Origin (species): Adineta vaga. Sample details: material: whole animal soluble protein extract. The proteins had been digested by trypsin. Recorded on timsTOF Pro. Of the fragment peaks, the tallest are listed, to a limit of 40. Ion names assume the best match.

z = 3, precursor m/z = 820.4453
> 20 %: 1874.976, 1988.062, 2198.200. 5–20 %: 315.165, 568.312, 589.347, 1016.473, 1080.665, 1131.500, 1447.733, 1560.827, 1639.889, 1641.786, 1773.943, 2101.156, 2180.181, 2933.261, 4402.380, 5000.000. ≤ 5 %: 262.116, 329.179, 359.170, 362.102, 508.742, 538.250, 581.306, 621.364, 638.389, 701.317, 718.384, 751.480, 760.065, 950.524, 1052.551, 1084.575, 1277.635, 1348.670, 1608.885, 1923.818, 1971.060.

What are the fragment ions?
589.347 -> y5; 718.384 -> y6 +E; 1277.635 -> y11; 1348.670 -> y12 +A; 1447.733 -> y13 +V; 1560.827 -> y14 +I; 1773.943 -> y16 +NV; 1874.976 -> y17 +T; 1988.062 -> y18 +L; 2101.156 -> y19 +L; 2198.200 -> y20 +P; 262.116 -> b2 +FN; 359.170 -> b3 +P; 1971.060 -> y18-NH3; 2180.181 -> y20-H2O; 568.312 -> b5-NH3; 315.165 -> TNV internal; 329.179 -> LTN internal; 638.389 -> PLLTNV internal

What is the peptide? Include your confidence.
1) FNPLLTNVIVAGMENKEPFLGR, 0.99

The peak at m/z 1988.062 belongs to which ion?
The m/z 1988.062 peak is y18, meaning the last 18 residues (LTNVIVAGMENKEPFLGR), charge 1+.